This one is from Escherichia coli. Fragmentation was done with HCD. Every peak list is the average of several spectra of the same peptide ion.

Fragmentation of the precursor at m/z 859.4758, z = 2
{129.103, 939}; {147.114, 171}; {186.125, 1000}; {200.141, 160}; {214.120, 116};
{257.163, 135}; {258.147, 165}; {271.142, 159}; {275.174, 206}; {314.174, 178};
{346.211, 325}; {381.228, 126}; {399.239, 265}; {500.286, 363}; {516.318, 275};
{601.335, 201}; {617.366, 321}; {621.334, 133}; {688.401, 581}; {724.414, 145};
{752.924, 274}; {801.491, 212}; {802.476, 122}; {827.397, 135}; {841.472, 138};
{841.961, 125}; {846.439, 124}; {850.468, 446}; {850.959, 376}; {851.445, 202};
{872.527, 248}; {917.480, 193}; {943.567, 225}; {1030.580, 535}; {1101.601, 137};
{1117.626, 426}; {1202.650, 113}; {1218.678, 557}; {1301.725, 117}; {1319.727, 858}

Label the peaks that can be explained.
* 147.114 = y(1)
* 275.174 = y(2)
* 346.211 = y(3)
* 516.318 = y(5)
* 617.366 = y(6)
* 688.401 = y(7)
* 801.491 = y(8)
* 872.527 = y(9)
* 943.567 = y(10)
* 1117.626 = y(12)
* 1218.678 = y(13)
* 1319.727 = y(14)
* 724.414 = y(15) 2+
* 752.924 = y(16) 2+
* 214.120 = b(3)
* 271.142 = b(4)
* 399.239 = b(5)
* 500.286 = b(6)
* 601.335 = b(7)
* 846.439 = b(10)
* 917.480 = b(11)
* 1101.601 = b(13)
* 1202.650 = b(14)
* 129.103 = y(1)-H2O
* 257.163 = y(2)-H2O
* 258.147 = y(2)-NH3
* 1301.725 = y(14)-H2O
* 381.228 = b(5)-H2O
* 621.334 = b(15)-H2O 2+
* 186.125 = a(3)

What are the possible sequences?
GGVGKTTSSAAIATGLAQK [99%]

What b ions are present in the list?
b3, b4, b5, b6, b7, b10, b11, b13 and b14.